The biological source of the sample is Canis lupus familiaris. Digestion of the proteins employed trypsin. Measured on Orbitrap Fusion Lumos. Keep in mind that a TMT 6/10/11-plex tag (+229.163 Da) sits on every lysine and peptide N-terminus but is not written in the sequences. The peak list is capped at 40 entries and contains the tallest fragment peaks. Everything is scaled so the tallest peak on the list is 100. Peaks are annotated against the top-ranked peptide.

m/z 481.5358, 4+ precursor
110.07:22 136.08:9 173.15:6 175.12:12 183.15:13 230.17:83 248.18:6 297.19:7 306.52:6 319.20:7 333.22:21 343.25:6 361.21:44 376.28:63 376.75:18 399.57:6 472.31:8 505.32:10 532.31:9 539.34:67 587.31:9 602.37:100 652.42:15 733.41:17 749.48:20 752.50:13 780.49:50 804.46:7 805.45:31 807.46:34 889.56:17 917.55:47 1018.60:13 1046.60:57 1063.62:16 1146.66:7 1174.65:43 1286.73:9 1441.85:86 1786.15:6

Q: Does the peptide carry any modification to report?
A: None.

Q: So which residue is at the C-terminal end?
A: Lysine, i.e. K.

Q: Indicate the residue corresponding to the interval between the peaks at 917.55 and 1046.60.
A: The residue mass of glutamate (E) is 129.04, which matches the gap of 129.05.

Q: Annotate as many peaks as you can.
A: 110.07 imm. H, 136.08 imm. Y, 230.17 intact tag, 306.52 b6³⁺, 376.28 y1, 539.34 y2, 652.42 y3, 749.48 y4, 752.50 a5, 780.49 b5, 889.56 a6, 917.55 b6, 1018.60 a7, 1046.60 b7, 1146.66 a8, 1174.65 b8

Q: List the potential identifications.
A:
#1 RPTPVHEQPLYK, 99%

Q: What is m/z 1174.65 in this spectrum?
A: Identity of m/z 1174.65: b8 - the first 8 residues (RPTPVHEQ), charge 1+.

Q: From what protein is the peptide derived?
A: Large ribosomal subunit protein mL37 (A0A8C0PL38), residues 103 to 114 (other genes whose proteins hold it: 2).